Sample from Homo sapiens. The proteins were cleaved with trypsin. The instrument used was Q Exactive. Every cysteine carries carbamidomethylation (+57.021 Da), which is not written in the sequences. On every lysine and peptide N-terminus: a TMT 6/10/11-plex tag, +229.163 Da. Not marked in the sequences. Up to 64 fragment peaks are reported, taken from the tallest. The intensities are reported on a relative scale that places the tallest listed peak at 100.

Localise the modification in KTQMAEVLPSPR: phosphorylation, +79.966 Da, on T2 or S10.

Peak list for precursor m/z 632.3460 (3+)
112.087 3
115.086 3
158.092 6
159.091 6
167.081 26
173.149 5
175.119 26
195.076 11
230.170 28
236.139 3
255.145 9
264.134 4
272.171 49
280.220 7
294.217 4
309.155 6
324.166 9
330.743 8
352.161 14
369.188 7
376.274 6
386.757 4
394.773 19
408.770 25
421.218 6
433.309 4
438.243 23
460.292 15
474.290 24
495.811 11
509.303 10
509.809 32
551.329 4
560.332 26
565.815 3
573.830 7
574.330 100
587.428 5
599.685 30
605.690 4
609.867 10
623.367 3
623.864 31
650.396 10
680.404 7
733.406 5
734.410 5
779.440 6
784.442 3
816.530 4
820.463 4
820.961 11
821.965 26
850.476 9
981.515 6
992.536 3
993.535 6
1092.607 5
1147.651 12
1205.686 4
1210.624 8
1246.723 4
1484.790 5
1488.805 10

The site that agrees with b5^2 at 509.809, b6^2 at 574.330 and b7^2 at 623.864 is S10 and not T2. Answer: S10 (KTQMAEVLPS[+79.9663]PR).

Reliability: 99%
Peak annotations: 112.087 immonium R-NH3, 158.092 y1-NH3, 175.119 y1, 230.170 whole tag, 255.145 y2-NH3, 272.171 y2, 294.217 b1^2, 408.770 b3^2, 438.243 y4-H3PO4, 474.290 b4^2, 509.809 b5^2, 551.329 y5-H3PO4, 565.815 b6-NH3^2, 574.330 b6^2, 587.428 b1, 599.685 precursor-H3PO4^3, 623.864 b7^2, 650.396 y6-H3PO4, 680.404 b8^2, 779.440 y7-H3PO4, 816.530 b3, 850.476 y8-H3PO4, 981.515 y9-H3PO4, 1147.651 b6, 1210.624 y11-H3PO4, 1246.723 b7